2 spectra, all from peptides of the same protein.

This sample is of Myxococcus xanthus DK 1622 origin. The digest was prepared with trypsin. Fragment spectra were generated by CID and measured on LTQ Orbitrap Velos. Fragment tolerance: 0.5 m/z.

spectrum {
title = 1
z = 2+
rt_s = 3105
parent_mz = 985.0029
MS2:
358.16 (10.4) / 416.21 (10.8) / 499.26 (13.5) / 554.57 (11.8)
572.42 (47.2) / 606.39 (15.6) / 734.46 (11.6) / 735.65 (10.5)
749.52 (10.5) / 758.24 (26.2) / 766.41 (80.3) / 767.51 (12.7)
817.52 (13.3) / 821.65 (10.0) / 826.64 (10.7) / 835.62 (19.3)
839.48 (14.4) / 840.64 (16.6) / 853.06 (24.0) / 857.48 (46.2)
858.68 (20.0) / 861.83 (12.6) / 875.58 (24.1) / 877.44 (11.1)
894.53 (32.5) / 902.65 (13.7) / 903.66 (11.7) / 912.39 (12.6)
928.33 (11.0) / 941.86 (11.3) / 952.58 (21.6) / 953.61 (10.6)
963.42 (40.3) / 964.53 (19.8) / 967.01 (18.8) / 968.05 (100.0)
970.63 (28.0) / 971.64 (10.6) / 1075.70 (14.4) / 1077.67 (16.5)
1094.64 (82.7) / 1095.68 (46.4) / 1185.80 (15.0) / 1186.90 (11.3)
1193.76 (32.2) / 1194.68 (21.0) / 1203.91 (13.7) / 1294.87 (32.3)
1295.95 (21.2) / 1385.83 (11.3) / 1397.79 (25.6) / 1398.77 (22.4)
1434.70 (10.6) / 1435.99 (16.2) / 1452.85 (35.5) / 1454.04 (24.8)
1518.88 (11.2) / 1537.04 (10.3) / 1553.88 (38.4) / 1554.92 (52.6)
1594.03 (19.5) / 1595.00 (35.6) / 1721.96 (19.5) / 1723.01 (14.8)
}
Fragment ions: 572.42: y5 | 766.41: y7 +GH | 894.53: y8 +Q | 1094.64: y10 +IS | 1193.76: y11 +V | 1294.87: y12 +T | 1452.85: y14 +GT | 1553.88: y15 +T | 941.86: y19 2+ | 416.21: b5 | 875.58: b10 | 1075.70: b12 +IS | 1397.79: b15 +QGH | 1594.03: b17 +PV | 1721.96: b18 +Q | 358.16: y3-H2O | 749.52: y7-NH3 | 877.44: y8-NH3 | 499.26: b6-H2O | 857.48: b10-H2O | 970.63: b11-H2O | 1185.80: b13-H2O | 767.51: y7 M+1 | 971.64: b11-H2O M+1 | 1095.68: y10 M+1 | 1186.90: b13-H2O M+1 | 1194.68: y11 M+1 | 1295.95: y12 M+1 | 1398.77: b15 M+1 | 1454.04: y14 M+1 | 1723.01: b18 M+1
Candidates:
- SASAVTGTTVISQGHPVQTQ, 0.99

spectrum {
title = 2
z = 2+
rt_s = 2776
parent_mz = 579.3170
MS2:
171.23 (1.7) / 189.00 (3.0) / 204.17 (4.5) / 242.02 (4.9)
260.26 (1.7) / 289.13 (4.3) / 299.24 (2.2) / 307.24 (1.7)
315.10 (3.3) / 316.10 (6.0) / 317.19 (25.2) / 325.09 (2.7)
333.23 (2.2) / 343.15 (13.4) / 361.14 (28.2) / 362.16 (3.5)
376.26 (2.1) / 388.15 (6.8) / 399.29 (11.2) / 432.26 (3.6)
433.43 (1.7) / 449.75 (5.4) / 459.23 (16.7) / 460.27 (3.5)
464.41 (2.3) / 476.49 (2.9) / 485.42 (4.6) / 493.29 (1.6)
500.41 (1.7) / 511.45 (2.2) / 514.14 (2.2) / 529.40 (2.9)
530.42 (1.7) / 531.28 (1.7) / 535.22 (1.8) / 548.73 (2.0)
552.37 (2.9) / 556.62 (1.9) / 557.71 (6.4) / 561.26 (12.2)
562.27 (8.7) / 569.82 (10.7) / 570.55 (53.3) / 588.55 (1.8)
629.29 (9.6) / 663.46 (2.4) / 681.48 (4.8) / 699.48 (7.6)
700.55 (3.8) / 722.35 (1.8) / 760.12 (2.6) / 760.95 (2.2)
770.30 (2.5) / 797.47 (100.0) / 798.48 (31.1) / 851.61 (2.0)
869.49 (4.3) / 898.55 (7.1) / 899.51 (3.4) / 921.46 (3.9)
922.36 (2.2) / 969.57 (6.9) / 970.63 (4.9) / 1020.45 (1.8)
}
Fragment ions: 289.13: y2 +NR | 388.15: y3 +V | 459.23: y4 +A | 629.29: y6 +GL | 797.47: y8 +PA | 399.29: y8 2+ | 898.55: y9 +T | 449.75: y9 2+ | 969.57: y10 +A | 485.42: y10 2+ | 189.00: b2 +ST | 361.14: b4 +AT | 529.40: b6 +PA | 699.48: b8 +GL | 770.30: b9 +A | 869.49: b10 +V | 242.02: b3-H2O | 343.15: b4-H2O | 681.48: b8-H2O | 333.23: a4 | 570.55: parent-H2O 2+ | 362.16: b4 M+1 | 460.27: y4 M+1 | 798.48: y8 M+1 | 899.51: y9 M+1 | 970.63: y10 M+1
Candidates:
- STATPAGLAVNR, 0.99

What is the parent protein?
Lipoprotein (MXAN_7199, Q1CWB1).

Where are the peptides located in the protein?
SASAVTGTTVISQGHPVQTQ (203-222), STATPAGLAVNR (223-234).

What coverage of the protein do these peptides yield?
They account for 32 of the protein's 649 residues (5%).